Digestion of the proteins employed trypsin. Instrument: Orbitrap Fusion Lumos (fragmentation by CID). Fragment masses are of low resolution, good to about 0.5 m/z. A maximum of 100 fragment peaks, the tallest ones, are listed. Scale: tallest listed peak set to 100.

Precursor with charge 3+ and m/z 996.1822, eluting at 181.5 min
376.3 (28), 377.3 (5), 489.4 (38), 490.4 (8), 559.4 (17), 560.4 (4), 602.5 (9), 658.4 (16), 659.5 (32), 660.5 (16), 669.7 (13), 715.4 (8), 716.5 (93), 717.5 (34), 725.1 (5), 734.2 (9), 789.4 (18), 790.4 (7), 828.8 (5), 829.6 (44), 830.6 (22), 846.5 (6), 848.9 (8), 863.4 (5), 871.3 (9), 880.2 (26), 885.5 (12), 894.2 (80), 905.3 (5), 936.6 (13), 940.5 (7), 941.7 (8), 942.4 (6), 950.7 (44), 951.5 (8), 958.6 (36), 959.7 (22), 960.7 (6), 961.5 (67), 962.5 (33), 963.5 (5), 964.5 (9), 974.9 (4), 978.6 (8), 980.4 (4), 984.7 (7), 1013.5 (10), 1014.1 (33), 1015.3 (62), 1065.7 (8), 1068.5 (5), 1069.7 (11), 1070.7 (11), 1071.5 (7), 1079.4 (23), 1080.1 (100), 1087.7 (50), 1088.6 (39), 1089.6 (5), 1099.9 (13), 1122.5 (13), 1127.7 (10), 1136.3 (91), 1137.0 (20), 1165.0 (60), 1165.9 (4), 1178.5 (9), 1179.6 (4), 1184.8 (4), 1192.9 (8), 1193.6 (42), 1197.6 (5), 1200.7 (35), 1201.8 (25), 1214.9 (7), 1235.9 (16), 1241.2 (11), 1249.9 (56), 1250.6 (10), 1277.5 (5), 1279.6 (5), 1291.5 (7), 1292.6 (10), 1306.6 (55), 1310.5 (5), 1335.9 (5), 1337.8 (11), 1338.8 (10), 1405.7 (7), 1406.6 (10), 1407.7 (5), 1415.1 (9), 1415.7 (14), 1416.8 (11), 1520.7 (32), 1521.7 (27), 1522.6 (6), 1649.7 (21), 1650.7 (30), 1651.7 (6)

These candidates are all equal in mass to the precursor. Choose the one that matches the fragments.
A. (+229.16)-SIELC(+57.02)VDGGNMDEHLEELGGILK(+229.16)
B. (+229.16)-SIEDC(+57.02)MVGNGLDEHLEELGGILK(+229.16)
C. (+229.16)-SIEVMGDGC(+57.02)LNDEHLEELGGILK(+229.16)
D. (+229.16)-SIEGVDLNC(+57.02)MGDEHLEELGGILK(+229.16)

(+229.16)-SIEVMGDGC(+57.02)LNDEHLEELGGILK(+229.16), listed as C.

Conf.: confident
Marked peaks:
716.5	y5
1136.3	b18 2+
894.2	b14 2+
961.5	b7
1015.3	b16 2+
1165.0	y19 2+ or b19 2+
1249.9	b21 2+
1306.6	b22 2+
1087.7	y8
829.6	y6
950.7	b15 2+
1088.6	y8 M+1
489.4	y2
958.6	y7
1200.7	y9
717.5	y5 M+1
962.5	b7 M+1
659.5	y4
1520.7	b12
376.3	y1
1521.7	b12 M+1
1201.8	y9 M+1
1079.4	b17 2+
959.7	y7 M+1
830.6	y6 M+1
1649.7	b13
789.4	b5
559.4	b3
658.4	b4
660.5	y4 M+1
669.7	y10 2+
1099.9	y18 2+
1337.8	y10
1070.7	b17-H2O 2+ or y8-NH3
1069.7	y8-H2O
1013.5	y16 2+
1338.8	y10 M+1
734.2	y11 2+
602.5	y3
1178.5	b9
490.4	y2 M+1
941.7	b15-H2O 2+ or y7-NH3
848.9	y13 2+
1214.9	y20 2+
790.4	b5 M+1
940.5	y7-H2O
1291.5	b10
1405.7	b11
846.5	b6
1335.9	y22 2+
905.3	y14 2+
377.3	y1 M+1
1179.6	b9 M+1
560.4	b3 M+1